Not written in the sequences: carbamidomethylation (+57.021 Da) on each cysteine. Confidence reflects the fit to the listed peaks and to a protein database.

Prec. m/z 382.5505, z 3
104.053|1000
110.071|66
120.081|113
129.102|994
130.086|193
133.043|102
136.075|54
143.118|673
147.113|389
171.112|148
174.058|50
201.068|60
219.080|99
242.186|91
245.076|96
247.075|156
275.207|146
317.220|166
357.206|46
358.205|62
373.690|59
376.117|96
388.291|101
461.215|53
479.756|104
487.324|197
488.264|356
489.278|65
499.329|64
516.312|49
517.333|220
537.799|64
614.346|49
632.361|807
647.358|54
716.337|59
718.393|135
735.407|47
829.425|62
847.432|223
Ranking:
* AVKEACGLGLK, probability 99%
Formula: C49H88N14O15S; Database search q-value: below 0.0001; Measured neutral mass: 1144.630 Da; Residues the ladder does not order: G9-L10
Labelled peaks:
129.102	y(1)-H2O
130.086	y(1)-NH3
133.043	imm C(cam)
143.118	a(2)
147.113	y(1)
171.112	b(2)
242.186	y(2)-H2O
317.220	y(3)
479.756	y(9)-NH3^2
487.324	y(5)
488.264	y(9)^2
537.799	y(10)^2
647.358	y(6)
716.337	b(7)
718.393	y(7)
829.425	b(8)
847.432	y(8)

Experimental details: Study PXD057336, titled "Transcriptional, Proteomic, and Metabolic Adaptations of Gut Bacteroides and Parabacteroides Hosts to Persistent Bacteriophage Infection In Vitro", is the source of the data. The digest was prepared with trypsin. Instrument = Orbitrap Exploris 480; fragmentation = HCD.